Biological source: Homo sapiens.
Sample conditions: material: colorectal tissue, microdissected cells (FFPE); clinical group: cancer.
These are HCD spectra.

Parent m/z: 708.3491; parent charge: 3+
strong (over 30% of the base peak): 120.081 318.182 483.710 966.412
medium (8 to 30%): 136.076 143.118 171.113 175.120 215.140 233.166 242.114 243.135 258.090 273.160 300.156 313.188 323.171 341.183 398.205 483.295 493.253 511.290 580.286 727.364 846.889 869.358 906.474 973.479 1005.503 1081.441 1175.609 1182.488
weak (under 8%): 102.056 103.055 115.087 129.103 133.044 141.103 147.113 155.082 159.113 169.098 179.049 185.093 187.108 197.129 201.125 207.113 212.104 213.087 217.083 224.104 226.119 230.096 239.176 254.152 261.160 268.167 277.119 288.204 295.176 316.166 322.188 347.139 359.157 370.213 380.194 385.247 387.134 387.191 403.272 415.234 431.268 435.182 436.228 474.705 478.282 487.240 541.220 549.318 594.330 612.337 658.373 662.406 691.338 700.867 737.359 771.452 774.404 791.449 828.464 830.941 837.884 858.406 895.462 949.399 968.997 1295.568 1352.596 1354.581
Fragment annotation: y1 175.12; y2 322.19; y3 436.23; y4 493.25; y5 580.29; y7 869.36; y7++ 435.18; y8 966.41; y8++ 483.71; y9 1081.44; y9++ 541.22; y10 1182.49; y11 1295.57; y12 1352.60; y16++ 846.89; b2 171.11; b3 318.18; b4 431.27; b9 828.46; y8-H2O++ 474.71; y16-H2O++ 837.88; a2 143.12; a4 403.27; internal PG 155.08; internal SV-CO 159.11; internal SV-H2O 169.10; internal DP-CO 185.09; internal SV 187.11; internal IT-H2O 197.13; internal DP 213.09; internal IT 215.14; internal TD 217.08; internal PGS-H2O 224.10; internal PC(+57.02)-CO 230.10; internal LF-CO 233.17; internal PGS 242.11; internal PC(+57.02) 258.09; internal LF 261.16; internal LPG 268.17; internal PGSV 341.18; internal PC(+57.02)E 387.13; internal GITD 387.19; internal PGSVG 398.21; internal FLPG 415.23; internal PGSVGI 511.29; imm E 102.06; imm F 120.08; imm C(cam) 133.04
Likeliest peptide: GLFLPGSVGITDPC(+57.02)ESGNFR
Confidence: 99%
Modifications: carbamidomethylation on C14; Chemical formula: C93H143N25O30S; Theoretical neutral mass: 2122.0153 Da; Bond coverage: 14 of 19; Organism: Homo sapiens; Measured neutral mass: 2122.025 Da